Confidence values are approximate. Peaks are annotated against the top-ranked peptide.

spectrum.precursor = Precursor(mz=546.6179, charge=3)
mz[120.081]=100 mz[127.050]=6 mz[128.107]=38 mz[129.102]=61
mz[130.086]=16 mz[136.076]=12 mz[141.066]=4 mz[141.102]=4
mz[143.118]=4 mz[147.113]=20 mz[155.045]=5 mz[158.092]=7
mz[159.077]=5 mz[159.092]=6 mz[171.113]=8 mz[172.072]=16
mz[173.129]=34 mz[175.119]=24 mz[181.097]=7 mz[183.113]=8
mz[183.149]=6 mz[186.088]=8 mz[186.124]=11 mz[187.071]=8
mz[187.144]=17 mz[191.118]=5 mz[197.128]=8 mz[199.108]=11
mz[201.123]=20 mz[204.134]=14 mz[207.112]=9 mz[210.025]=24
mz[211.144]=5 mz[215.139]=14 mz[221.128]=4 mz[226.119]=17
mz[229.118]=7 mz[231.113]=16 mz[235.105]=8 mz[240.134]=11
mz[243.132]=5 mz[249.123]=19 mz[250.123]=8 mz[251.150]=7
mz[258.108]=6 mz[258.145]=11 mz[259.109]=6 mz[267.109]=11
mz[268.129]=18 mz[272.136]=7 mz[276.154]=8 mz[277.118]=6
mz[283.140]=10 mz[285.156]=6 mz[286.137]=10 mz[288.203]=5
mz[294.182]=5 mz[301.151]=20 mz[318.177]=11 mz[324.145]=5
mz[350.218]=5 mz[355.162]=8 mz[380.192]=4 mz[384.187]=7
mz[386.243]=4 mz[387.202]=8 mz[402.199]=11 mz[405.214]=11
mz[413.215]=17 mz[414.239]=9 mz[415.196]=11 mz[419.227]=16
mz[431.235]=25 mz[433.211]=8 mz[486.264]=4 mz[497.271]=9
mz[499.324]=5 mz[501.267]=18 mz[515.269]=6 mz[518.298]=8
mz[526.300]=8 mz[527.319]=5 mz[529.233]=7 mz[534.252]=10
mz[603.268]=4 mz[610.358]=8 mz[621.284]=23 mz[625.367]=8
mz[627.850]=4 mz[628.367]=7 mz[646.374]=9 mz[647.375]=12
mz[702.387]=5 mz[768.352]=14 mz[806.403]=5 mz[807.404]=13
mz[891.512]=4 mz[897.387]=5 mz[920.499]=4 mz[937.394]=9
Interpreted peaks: 120.081 = imm F; 129.102 = y1-H2O; 130.086 = y1-NH3; 147.113 = y1; 186.124 = b2; 199.108 = b4-NH3^2; 204.134 = y2; 283.140 = b3-H2O; 301.151 = b3; 318.177 = y3; 402.199 = y4-NH3; 414.239 = b4; 419.227 = y4; 499.324 = a5; 527.319 = b5; 534.252 = y5; 603.268 = y6-H2O; 610.358 = b6-H2O; 621.284 = y6; 628.367 = b6; 768.352 = y7; 897.387 = y8
Best candidate: GKDIITLEFSDTNGK
Confidence in the match: very strong
Formula: C71H116N18O26
Monoisotopic mass: 1636.8308 Da
Intensity explained: 34%
Bond coverage: 13 of 14
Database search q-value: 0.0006
Order not shown by the fragments: G1-K2

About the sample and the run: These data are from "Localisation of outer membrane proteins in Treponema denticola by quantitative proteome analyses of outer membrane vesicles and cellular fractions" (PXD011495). organism=Treponema denticola ATCC 35405. Cleaved with trypsin. Measured on Q Exactive.